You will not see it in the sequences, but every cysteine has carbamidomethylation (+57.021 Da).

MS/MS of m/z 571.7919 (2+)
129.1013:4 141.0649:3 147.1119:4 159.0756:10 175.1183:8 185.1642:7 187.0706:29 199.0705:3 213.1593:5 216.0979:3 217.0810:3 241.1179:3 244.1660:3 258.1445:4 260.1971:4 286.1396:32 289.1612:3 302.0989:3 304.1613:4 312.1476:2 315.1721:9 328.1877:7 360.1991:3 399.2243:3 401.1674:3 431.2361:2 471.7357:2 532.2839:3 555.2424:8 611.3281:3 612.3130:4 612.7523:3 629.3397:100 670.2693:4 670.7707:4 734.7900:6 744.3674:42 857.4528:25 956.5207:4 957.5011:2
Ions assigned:
m/z 159.0756: a2
m/z 175.1183: y1
m/z 185.1642: internal VL-CO
m/z 187.0706: b2
m/z 213.1593: internal VL
m/z 258.1445: a3
m/z 286.1396: b3
m/z 289.1612: y2
m/z 315.1721: y6++
m/z 328.1877: internal VLD
m/z 360.1991: y3
m/z 399.2243: b4
m/z 431.2361: y4
m/z 532.2839: y5
m/z 611.3281: y6-H2O
m/z 612.3130: y6-NH3
m/z 629.3397: y6
m/z 744.3674: y7
m/z 857.4528: y8
m/z 956.5207: y9
Top candidate: GEVLDPTAANR
Assignment confidence: 0.99
Competing matches: none close
Modifications: none | Molecular formula: C47H79N15O18 | Calculated mass: 1141.5728 Da | Error: -3.1 ppm | Explained intensity: 81% | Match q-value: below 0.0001 | Protein's organism: Homo sapiens | Measured neutral mass: 1141.569 Da | Residues whose order the peaks leave open: G1-E2

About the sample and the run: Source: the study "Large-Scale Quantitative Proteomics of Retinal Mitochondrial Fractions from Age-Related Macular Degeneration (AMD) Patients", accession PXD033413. Species of origin: Homo sapiens. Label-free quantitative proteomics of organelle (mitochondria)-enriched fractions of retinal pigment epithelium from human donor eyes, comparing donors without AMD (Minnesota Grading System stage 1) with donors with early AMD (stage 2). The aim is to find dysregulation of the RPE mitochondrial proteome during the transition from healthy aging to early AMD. Experimental condition: material: retinal pigment epithelium, organelle-enriched fraction; clinical group: early AMD (Minnesota Grading System stage 2). Peptides were generated by digestion with trypsin. The instrument was Orbitrap Fusion Lumos.